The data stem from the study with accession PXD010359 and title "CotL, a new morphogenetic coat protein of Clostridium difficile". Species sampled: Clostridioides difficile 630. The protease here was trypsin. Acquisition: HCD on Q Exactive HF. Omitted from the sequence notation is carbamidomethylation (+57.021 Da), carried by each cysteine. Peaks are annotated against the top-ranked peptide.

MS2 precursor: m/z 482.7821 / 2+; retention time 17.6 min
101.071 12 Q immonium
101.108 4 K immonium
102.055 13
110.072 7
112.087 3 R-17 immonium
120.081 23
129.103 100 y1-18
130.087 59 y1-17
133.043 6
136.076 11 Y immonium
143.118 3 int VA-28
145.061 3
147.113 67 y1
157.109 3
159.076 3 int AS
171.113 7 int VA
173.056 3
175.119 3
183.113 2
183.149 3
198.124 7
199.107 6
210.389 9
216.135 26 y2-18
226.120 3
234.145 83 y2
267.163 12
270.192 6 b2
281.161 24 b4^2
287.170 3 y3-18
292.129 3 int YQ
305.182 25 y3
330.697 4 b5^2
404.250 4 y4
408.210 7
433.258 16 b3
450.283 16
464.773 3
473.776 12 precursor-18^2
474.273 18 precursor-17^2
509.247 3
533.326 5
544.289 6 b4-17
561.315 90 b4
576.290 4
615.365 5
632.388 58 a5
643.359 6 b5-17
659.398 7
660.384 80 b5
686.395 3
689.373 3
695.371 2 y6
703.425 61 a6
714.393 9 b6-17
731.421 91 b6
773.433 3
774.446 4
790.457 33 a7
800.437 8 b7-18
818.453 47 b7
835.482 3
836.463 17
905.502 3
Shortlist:
1. RIYQVASK, probability 99%
Molecular formula: C43H73N13O12
Mass error: -0.5 ppm
Explained intensity: 84%
Bond coverage: 6 of 7
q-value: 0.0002
Source protein: Small ribosomal subunit protein bS20 (rpsT, Q182G1)
Organism: Clostridioides difficile
Observed mass: 963.550 Da
Order not fixed by the main ion series: R1-I2